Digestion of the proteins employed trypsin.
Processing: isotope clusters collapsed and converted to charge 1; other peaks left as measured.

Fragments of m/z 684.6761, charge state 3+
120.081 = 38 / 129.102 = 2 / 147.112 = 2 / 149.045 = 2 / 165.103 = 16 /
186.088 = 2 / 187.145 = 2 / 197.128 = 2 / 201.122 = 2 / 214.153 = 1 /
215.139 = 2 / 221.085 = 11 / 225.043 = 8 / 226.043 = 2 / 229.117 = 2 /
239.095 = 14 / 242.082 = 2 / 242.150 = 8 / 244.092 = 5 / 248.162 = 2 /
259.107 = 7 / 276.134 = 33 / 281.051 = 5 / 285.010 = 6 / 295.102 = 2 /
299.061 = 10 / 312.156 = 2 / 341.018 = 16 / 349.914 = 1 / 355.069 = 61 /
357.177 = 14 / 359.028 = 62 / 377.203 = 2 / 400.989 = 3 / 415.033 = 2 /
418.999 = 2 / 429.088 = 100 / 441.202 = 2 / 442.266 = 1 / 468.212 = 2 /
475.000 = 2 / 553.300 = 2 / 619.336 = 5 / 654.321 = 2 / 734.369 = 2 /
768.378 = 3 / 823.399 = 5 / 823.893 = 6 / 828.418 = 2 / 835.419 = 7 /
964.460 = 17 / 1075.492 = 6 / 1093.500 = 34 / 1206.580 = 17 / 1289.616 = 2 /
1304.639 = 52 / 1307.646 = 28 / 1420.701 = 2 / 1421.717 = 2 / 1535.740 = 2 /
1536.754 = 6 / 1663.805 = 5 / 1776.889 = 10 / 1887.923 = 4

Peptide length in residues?
Its length is 17 residues.

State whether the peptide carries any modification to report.
No, there is none to report.

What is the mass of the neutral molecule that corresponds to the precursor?
Evaluating 3 × (m/z − 1.00728) gives 2051.006 Da.

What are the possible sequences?
FQIQDITIEETDNKETK (very high)

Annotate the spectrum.
- imm. F, 120.081
- y1-H2O, 129.102
- y1, 147.112
- y2, 248.162
- b2-NH3, 259.107
- b2, 276.134
- internal IQD, 357.177
- y3, 377.203
- y5, 619.336
- y11++, 654.321
- y6, 734.369
- y13++, 768.378
- y14-H2O++, 823.399
- y14-NH3++, 823.893
- b7-H2O, 828.418
- y7, 835.419
- y8, 964.460
- y9-H2O, 1075.492
- y9, 1093.500
- y10, 1206.580
- y11-H2O, 1289.616
- y11, 1307.646
- y12, 1420.701
- y13, 1535.740
- y14, 1663.805
- y15, 1776.889
- b16-H2O, 1887.923

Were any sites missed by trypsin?
After K14; 1 in total.

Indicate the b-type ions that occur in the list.
b2.

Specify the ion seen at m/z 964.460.
m/z 964.460 is identified as y8, representing the last 8 residues (ETDNKETK), charge 1+.

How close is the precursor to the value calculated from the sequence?
Against the calculated m/z of 684.6759, the error is +0.3 ppm.